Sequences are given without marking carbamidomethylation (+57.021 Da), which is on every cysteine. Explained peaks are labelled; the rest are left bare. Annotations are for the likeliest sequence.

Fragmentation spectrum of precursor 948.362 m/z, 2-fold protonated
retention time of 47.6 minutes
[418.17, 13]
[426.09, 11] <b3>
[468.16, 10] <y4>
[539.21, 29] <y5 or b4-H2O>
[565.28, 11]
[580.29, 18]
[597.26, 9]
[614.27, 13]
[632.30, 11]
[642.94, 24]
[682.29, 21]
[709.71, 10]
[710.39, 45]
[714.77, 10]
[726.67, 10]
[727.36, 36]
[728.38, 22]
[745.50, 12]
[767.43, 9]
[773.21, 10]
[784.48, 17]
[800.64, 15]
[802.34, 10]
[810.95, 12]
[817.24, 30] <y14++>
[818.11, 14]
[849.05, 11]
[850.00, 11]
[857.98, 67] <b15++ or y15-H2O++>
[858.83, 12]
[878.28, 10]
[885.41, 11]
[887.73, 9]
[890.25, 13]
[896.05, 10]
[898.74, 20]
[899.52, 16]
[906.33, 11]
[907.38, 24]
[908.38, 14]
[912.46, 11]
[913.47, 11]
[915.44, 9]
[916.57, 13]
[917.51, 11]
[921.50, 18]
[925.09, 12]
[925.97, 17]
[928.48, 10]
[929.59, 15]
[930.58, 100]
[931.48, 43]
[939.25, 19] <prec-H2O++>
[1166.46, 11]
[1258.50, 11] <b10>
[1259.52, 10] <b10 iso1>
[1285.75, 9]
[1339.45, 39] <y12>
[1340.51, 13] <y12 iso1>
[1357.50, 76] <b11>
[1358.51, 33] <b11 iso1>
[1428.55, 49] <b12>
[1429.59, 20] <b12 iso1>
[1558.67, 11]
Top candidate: YVYMCDDHSSVAGNDY (confidence 99%)
Molecular formula: C80H110N20O30S2
Calculated monoisotopic mass: 1894.7138 Da
Backbone bonds with an ion: 6 of 15
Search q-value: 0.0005

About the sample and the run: The proteins underwent trypsin digestion. How were the ions fragmented? By CID. Fragment tolerance: 0.5 m/z.